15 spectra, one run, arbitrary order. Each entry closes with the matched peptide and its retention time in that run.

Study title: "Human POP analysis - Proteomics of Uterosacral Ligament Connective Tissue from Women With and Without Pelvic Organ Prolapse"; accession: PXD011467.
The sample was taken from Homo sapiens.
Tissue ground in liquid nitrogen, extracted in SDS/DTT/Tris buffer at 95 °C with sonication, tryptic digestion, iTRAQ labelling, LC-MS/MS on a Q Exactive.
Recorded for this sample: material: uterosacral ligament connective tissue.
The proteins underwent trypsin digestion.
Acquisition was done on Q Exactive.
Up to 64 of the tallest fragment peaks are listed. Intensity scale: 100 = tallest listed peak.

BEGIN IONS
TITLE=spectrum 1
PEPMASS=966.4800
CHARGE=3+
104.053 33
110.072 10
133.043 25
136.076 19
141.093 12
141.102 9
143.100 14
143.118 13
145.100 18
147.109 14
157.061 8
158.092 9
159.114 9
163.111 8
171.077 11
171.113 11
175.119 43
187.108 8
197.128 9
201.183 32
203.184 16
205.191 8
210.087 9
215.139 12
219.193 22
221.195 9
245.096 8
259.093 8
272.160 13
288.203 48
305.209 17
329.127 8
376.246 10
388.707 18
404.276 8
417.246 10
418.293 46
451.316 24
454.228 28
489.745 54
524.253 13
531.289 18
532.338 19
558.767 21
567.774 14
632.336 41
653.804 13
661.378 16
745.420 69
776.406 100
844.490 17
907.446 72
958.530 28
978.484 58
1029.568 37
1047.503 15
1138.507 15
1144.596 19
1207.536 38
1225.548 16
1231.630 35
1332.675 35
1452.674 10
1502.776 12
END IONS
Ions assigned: immonium M (104.05), immonium C(cam) (133.04), int(VA-CO) (143.12), y1-NH3 (158.09), int(SV-CO) (159.11), int(VA) (171.11), y1 (175.12), int(SV) (187.11), int(IT-H2O) (197.13), int(IT) (215.14), int(GIT) (272.16), y2 (288.20), y3 (417.25), b1 (418.29), y4 (531.29), b2 (532.34), y5 (632.34), b3 (661.38), y6 (745.42), b4 (776.41), y7 (844.49), b5 (907.45), y8 (958.53), b6 (978.48), y9 (1029.57), b7 (1138.51), y10 (1144.60), b8-H2O (1207.54), b8 (1225.55), y11 (1231.63), y12 (1332.68), b11 (1452.67), y14 (1502.78)
Best candidate: (itraq8)-LNEDMAC(cam)SVAGITSDANVLTNELR 99%
Recorded at 81.5 min

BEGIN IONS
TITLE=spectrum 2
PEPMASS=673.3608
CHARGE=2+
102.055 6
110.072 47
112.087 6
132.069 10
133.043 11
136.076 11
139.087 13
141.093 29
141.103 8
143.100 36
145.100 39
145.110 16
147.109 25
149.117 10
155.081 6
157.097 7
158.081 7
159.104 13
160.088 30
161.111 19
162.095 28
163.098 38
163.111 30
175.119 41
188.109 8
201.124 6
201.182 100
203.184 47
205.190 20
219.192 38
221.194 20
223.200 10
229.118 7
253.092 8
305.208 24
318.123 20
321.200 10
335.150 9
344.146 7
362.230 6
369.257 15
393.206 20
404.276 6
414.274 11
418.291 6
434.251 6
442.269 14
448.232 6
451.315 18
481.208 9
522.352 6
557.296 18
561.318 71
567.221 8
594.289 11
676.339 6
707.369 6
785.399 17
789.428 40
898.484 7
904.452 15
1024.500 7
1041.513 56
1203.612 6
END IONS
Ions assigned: immonium H (110.07), immonium R-NH3 (112.09), immonium C(cam) (133.04), y1 (175.12), y2-NH3 (318.12), y2 (335.15), int(DLD) (344.15), b4 2+ (393.21), a1 (414.27), b1 (442.27), y3 (448.23), b2 (557.30), y4 (561.32), y5 (676.34), b4 (785.40), y6 (789.43), b5 (898.48), y7 (904.45)
Best candidate: (itraq8)-HDLDLIC(cam)R 99%
Recorded at 35.3 min

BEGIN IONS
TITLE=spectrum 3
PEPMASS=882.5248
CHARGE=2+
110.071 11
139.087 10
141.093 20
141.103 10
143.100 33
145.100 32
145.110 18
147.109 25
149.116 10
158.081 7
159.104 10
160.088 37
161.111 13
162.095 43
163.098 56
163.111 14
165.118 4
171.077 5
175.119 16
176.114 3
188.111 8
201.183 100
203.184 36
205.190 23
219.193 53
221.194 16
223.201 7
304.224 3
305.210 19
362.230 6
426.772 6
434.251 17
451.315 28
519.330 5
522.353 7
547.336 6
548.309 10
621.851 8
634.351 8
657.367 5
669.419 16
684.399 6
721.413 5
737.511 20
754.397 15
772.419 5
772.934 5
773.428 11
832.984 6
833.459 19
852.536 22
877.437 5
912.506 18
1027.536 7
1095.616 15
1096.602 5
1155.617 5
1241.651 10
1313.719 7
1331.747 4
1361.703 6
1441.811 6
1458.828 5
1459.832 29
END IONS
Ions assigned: whole tag (305.21), y1 (451.32), y2 (522.35), b5 2+ (548.31), b6 2+ (621.85), b7 2+ (657.37), y3 (669.42), b1 (737.51), b2 (852.54), y6 (912.51), y7 (1027.54), b5 (1095.62), b7 (1313.72)
Best candidate: (itraq8)-K(itraq8)DGADFAK(itraq8) 99%
Recorded at 25.5 min

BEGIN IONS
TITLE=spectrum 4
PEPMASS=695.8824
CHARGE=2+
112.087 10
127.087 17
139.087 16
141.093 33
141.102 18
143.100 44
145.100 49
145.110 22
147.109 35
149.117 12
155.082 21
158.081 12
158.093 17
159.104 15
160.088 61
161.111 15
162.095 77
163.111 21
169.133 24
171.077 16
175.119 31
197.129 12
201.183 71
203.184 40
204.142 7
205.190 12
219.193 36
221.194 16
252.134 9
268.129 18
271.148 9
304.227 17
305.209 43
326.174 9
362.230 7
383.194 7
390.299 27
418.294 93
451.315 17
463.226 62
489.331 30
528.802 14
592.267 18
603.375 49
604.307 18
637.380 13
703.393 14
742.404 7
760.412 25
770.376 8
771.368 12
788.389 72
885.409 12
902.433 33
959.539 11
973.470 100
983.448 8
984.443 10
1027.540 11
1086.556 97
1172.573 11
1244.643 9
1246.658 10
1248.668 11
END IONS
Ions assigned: immonium R-NH3 (112.09), y1-NH3 (158.09), y1 (175.12), int(PVE) (326.17), int(PVEG) (383.19), a1 (390.30), b1 (418.29), y5 (463.23), b2 (489.33), y6 (592.27), b3 (603.38), y8-H2O (770.38), y8-NH3 (771.37), y8 (788.39), y9-NH3 (885.41), y9 (902.43), y10 (973.47)
Best candidate: (itraq8)-IANPVEGSSGR 99%
Recorded at 28.6 min

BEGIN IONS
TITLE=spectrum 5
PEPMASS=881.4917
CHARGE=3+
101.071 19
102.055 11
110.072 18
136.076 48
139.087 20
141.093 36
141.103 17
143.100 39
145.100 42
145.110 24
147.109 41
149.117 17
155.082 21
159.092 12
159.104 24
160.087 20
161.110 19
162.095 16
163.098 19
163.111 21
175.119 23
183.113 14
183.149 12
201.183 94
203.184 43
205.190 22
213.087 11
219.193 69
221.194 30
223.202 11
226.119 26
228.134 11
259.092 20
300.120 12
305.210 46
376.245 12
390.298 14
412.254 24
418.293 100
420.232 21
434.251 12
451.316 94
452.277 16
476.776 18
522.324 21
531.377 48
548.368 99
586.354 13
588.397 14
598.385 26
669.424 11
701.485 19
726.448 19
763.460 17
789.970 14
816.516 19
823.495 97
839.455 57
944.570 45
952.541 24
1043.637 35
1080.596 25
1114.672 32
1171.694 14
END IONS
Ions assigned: immonium Q (101.07), immonium E (102.06), int(PGA) (226.12), int(VAG) (228.13), whole tag (305.21), a1 (390.30), y5 2+ (412.25), b1 (418.29), y1 (451.32), b2 (531.38), b3 (588.40), y2 (598.39), y3 (669.42), b4 (701.49), y4 (726.45), b5 (816.52), y5 (823.50), b6 (944.57), b7 (1043.64), b8 (1114.67), b9 (1171.69)
Best candidate: (itraq8)-IIGLDQVAGM(ox)SETALPGAFK(itraq8) 99%
Recorded at 67.9 min

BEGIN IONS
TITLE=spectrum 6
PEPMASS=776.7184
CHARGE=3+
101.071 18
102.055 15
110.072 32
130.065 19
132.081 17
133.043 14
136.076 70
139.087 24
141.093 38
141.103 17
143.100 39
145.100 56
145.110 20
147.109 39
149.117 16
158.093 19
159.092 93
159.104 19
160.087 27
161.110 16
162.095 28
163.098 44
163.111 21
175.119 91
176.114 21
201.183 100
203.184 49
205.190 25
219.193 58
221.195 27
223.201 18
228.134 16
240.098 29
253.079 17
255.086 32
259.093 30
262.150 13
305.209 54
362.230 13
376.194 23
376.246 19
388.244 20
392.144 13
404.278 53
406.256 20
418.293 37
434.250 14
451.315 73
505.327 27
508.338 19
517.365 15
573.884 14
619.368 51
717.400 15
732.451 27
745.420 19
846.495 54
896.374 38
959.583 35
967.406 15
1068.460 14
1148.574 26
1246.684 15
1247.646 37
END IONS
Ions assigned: immonium Q (101.07), immonium E (102.06), immonium Y (136.08), y1-NH3 (158.09), immonium W (159.09), y1 (175.12), whole tag (305.21), b1 (406.26), b2 (505.33), b3 (619.37), b4 (732.45), b5 (846.50), y7 (896.37), b6 (959.58), y8 (967.41), y9 (1068.46)
Best candidate: (itraq8)-TVNLNLWDTAGQEEYDR 99%
Recorded at 59.2 min

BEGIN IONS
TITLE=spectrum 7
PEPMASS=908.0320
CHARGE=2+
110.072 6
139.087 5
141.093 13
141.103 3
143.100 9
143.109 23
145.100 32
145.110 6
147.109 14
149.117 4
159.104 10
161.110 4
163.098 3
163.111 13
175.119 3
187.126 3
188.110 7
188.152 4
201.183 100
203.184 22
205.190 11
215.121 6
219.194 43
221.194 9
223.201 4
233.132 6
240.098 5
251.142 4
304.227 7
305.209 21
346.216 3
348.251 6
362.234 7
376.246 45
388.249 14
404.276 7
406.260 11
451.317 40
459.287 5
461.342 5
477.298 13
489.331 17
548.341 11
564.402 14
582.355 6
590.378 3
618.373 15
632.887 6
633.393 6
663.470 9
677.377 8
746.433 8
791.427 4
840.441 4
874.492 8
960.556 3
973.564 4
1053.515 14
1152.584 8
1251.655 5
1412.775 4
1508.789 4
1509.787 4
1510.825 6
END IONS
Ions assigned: b1 (406.26), y1 (451.32), b2-H2O (459.29), b2 (477.30), y2 (564.40), y3 (663.47), b4 (677.38), b5 (791.43), b7 (1053.52), b8 (1152.58), b9 (1251.66)
Best candidate: (itraq8)-TAAENDFVVLK(itraq8) 90%
Probable second peptide in the scan: (itraq8)-ALEQQVEEMK(itraq8) (2+, m/z 907.00): b2 (489.33), y2 (582.36), b3 (618.37), b4 (746.43), y4 (840.44), b5 (874.49), b6 (973.56)
Recorded at 46.0 min

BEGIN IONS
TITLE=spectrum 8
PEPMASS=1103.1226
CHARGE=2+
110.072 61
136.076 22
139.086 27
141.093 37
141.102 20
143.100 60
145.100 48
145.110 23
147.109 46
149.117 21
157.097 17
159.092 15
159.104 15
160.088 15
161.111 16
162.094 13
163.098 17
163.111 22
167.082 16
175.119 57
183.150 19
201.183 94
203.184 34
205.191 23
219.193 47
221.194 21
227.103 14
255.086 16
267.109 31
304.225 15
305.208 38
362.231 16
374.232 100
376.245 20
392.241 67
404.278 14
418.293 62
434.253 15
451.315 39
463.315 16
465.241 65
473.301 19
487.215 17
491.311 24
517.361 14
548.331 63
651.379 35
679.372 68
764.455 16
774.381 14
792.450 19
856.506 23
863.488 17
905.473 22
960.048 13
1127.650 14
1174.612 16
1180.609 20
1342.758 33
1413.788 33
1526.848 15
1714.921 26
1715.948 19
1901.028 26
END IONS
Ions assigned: y1 (175.12), whole tag (305.21), b1 (392.24), a2 (463.32), b2-H2O (473.30), b2 (491.31), b3 (548.33), a4 (651.38), b4 (679.37), a5 (764.46), b5 (792.45), y7 (856.51), b6 (863.49), y10 (1127.65), y13 (1342.76), y14 (1413.79), y15 (1526.85), y17 (1714.92), b17-NH3 (1901.03)
Best candidate: (itraq8)-SVGMIAGGTGITPMLQVIR 99%
Recorded at 70.8 min

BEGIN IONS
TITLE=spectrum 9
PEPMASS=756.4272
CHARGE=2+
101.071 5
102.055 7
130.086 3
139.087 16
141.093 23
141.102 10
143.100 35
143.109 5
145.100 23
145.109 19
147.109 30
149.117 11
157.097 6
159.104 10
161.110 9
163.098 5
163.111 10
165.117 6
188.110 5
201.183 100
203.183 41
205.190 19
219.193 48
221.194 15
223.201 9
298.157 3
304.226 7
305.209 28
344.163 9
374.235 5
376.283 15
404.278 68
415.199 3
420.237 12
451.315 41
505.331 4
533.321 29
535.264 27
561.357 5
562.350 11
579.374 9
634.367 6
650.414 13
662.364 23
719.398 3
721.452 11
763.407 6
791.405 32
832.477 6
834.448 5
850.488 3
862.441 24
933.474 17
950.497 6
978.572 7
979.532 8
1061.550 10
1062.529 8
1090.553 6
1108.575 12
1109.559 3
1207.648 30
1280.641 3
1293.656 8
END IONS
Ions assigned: immonium Q (101.07), immonium E (102.06), whole tag (305.21), a1 (376.28), b1 (404.28), y1 (451.32), a2 (505.33), b2 (533.32), y2-NH3 (562.35), y2 (579.37), a3 (634.37), y3 (650.41), b3 (662.36), y4 (721.45), a4 (763.41), b4 (791.41), y5-H2O (832.48), a5 (834.45), y5 (850.49), b5 (862.44), b6 (933.47), y6 (979.53), y7-H2O (1090.55), y7 (1108.58)
Best candidate: (itraq8)-VEEEAAQK(itraq8) 99%
Recorded at 22.4 min

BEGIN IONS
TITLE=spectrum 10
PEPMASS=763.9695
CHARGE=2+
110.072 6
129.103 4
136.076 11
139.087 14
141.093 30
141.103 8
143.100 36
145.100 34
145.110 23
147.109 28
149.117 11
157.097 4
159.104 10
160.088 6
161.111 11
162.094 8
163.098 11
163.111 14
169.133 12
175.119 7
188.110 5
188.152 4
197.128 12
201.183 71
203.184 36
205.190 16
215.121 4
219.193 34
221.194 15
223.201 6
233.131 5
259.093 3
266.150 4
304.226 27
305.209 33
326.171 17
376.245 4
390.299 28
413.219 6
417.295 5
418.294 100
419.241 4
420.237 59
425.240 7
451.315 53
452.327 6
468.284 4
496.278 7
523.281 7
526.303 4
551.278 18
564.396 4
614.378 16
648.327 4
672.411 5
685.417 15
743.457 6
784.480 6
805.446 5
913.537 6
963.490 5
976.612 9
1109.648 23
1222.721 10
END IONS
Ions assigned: immonium Y (136.08), whole tag (305.21), int(PVE) (326.17), a1 (390.30), b1 (418.29), int(PVEV) (425.24), y1 (451.32), int(PVEVA) (496.28), y2 (614.38), y3 (685.42), b4 (743.46), y4 (784.48), y5 (913.54), y7 (1109.65)
Best candidate: (itraq8)-LPVEVAYK(itraq8) 99%
Recorded at 44.5 min

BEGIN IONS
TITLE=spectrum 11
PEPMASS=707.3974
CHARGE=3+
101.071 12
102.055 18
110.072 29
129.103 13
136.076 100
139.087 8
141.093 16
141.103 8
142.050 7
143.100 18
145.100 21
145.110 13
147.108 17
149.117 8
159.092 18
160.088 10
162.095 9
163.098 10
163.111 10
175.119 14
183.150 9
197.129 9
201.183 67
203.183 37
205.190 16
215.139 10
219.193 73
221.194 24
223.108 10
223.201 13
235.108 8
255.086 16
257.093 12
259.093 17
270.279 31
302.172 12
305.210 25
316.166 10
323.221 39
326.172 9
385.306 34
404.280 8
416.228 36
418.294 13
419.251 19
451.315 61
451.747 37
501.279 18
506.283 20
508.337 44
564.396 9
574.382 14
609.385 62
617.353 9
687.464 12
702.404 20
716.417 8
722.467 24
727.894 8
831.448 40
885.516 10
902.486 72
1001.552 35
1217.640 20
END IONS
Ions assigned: immonium E (102.06), immonium Y (136.08), whole tag (305.21), int(PVE) (326.17), b1 (419.25), y1 (451.32), b2 (506.28), y2 (508.34), y3 (609.39), b4 (702.40), y4 (722.47), b5 (831.45), b6 (902.49), b7 (1001.55), b9-H2O (1217.64)
Best candidate: (itraq8)-NSPVEAVFSYLTGK(itraq8) 99%
Recorded at 88.2 min

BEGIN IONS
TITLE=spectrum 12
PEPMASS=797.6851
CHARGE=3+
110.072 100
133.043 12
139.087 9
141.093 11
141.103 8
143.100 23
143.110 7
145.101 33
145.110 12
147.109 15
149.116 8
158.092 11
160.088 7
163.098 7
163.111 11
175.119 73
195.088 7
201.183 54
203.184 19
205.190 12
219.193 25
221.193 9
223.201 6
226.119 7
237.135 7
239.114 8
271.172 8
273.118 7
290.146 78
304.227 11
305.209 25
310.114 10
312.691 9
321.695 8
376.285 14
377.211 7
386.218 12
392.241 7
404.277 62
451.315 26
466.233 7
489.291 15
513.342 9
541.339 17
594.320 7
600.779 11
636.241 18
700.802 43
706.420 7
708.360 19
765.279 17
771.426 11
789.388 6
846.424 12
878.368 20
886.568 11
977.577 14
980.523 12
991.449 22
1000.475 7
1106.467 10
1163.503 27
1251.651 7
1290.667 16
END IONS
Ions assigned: immonium H (110.07), immonium C(cam) (133.04), y1-NH3 (158.09), y1 (175.12), int(HG) (195.09), int(HT) (239.11), b2 2+ (271.17), y2-NH3 (273.12), y2 (290.15), y5-NH3 2+ (310.11), b3-H2O 2+ (312.69), b3 2+ (321.70), a1 (376.29), b4-H2O 2+ (377.21), b4 2+ (386.22), b1 (404.28), b5 2+ (466.23), a2 (513.34), b2 (541.34), y5 (636.24), b9 2+ (700.80), y6 (765.28), b4 (771.43), y7 (878.37), y8 (991.45), y9 (1106.47), y10 (1163.50)
Best candidate: (itraq8)-VHTEC(cam)C(cam)HGDLLEC(cam)ADDR 99%
Recorded at 26.7 min

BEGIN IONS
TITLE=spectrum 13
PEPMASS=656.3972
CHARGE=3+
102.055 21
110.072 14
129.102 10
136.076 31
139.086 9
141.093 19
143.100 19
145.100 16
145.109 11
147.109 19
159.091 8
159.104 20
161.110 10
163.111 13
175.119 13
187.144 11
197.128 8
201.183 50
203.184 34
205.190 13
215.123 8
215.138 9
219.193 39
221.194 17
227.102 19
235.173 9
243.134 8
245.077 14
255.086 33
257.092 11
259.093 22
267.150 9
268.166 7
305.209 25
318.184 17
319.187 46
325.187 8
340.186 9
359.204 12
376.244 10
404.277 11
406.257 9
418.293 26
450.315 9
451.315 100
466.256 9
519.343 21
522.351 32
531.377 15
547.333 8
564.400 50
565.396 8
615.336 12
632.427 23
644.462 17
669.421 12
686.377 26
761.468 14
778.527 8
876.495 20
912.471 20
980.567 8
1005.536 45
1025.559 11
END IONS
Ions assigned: immonium E (102.06), whole tag (305.21), b1 (406.26), y1 (451.32), b2 (519.34), y2 (564.40), b3 (632.43), b4 (761.47), y4 (778.53), b5 (876.50), b6 (1005.54)
Best candidate: (itraq8)-TLIEDEIATILK(itraq8) 99%
Recorded at 85.0 min

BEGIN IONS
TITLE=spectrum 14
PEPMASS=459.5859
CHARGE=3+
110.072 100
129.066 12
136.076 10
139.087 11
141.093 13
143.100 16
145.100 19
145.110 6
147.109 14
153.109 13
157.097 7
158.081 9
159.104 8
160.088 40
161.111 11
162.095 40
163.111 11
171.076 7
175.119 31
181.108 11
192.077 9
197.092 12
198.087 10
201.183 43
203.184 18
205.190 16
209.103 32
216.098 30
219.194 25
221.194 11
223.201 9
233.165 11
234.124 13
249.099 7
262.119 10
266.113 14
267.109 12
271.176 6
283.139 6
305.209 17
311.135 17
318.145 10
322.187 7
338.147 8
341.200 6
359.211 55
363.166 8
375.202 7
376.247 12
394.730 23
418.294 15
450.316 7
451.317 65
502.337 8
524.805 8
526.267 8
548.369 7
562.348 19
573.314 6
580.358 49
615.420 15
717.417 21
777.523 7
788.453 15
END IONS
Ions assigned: immonium H (110.07), b2-H2O (197.09), whole tag (305.21), b3-H2O (311.14), int(LAH) (322.19), int(AHE) (338.15), y3 2+ (359.21), int(TNF) (363.17), int(NFL) (375.20), y4 2+ (394.73), y1 (451.32), y6 2+ (524.81), y2-H2O (562.35), y7-NH3 2+ (573.31), y2 (580.36), y3 (717.42), y4 (788.45)
Best candidate: (ac)-ATNFLAHEK(itraq8) 99%
Recorded at 40.9 min

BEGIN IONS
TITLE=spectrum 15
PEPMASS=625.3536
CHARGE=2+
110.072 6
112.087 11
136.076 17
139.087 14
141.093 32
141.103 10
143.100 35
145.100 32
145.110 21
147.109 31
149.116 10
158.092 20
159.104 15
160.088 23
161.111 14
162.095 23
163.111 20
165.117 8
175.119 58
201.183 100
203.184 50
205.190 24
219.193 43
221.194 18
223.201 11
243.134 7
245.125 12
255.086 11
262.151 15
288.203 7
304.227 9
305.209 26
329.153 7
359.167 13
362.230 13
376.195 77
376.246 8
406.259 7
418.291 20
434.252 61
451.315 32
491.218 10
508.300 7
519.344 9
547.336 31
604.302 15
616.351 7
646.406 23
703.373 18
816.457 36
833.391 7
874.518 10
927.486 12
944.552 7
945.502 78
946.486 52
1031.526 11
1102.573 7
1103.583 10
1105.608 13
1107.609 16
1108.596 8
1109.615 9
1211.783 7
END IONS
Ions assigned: immonium R-NH3 (112.09), y1-NH3 (158.09), y1 (175.12), y2-NH3 (245.13), y2 (262.15), y3-NH3 (359.17), y3 (376.20), a1 (406.26), b1 (434.25), y4 (491.22), a2 (519.34), b2 (547.34), y5 (604.30), p-H2O 2+ (616.35), b3 (646.41), y6 (703.37), y7 (816.46), b5 (874.52)
Best candidate: (itraq8)-ELVLDNSR 99%
Recorded at 31.2 min